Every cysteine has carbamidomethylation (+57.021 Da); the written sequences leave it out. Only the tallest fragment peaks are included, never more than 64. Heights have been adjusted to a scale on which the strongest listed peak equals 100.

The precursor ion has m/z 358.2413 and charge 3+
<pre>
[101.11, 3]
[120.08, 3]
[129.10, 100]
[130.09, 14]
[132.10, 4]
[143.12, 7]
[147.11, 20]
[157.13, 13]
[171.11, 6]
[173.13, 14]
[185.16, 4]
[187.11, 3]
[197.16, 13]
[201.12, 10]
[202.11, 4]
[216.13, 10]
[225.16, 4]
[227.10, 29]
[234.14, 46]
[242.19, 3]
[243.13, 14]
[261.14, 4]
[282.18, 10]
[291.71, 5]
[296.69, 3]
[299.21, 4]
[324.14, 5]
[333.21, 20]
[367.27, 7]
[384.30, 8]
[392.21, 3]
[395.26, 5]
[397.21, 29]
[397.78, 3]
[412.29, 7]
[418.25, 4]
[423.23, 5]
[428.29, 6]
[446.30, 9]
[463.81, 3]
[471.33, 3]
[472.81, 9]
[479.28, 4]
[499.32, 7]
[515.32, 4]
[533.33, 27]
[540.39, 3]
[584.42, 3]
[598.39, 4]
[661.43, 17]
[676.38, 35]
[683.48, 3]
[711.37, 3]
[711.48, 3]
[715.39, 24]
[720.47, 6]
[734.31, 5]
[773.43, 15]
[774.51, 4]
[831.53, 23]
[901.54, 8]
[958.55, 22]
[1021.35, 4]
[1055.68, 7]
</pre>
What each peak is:
y1+ 147.11
y2+ 234.14
y3+ 333.21
y4+ 446.30
y5+ 533.33
y6+ 661.43
y7+ 774.51
y8+ 831.53
y9++ 472.81
b2+ 242.19
b3+ 299.21
b4+ 412.29
b5+ 540.39
b9++ 463.81
y1-H2O+ 129.10
y1-NH3+ 130.09
y2-H2O+ 216.13
y4-H2O+ 428.29
y5-H2O+ 515.32
b2-NH3+ 225.16
b3-NH3+ 282.18
b4-NH3+ 395.26
a1+ 101.11
a4+ 384.30
Top candidate: KLGLKSLVSK
Conf.: 60%
Other contenders: KLGIKSLVSK (prob. 35%)
I/L variants: identical fragment masses.

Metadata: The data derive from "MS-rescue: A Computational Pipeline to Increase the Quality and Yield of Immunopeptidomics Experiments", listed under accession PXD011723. Species sampled: Homo sapiens. No protease step here; the peptides were measured undigested. MS/MS acquired on Orbitrap Fusion Lumos.